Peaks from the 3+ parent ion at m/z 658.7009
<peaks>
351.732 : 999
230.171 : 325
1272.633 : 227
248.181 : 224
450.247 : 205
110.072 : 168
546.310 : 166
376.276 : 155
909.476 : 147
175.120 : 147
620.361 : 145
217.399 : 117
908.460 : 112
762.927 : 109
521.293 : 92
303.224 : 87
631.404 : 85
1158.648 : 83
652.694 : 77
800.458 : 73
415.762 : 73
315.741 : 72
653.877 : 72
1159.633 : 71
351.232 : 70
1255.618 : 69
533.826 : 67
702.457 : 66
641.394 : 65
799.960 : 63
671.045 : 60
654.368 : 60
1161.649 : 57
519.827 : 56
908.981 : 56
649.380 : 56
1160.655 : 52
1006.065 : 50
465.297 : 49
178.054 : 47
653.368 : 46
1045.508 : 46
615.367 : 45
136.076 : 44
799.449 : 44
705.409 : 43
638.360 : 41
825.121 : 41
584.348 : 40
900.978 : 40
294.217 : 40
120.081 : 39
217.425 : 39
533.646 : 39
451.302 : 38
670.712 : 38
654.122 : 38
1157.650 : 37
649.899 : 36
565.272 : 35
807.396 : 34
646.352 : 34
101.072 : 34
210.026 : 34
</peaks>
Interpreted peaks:
175.120	y1 +R
450.247	y3 +FQ
565.272	y4 +D
807.396	y6 +LE
1045.508	y8 +HT
1272.633	y10 +QV
294.217	b1^2 +(tmt)-K(tmt)
702.457	b2 +N(deam)
351.732	b2^2
415.762	b3^2 +Q
465.297	b4^2 +V
533.826	b5^2 +H
584.348	b6^2 +T
705.409	b8^2 +LE
762.927	b9^2 +D
1255.618	y10-NH3
652.694	parent-H2O^3
101.072	immonium Q
110.072	immonium H
120.081	immonium F
230.171	intact tag
Best match: (tmt)-K(tmt)N(deam)QVHTLEDFQR
Confidence in the match: confident
Other possibilities: none
Chemical formula: C81[13C]8H142N22[15N]2O26 | Mass error: +3.7 ppm | Bond coverage: 9 of 11 | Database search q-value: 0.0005 | Source protein: 3-hydroxyacyl-CoA dehydrogenase type-2 (Hsd17b10, O70351) | Position in protein: 105-116 | Observed mass: 1973.081 Da | Order taken from the database: L7-E8, F10-Q11

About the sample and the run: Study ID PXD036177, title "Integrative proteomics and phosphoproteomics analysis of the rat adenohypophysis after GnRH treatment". Source species: Rattus norvegicus. The digesting enzyme was trypsin. Instrument: Q Exactive HF, HCD.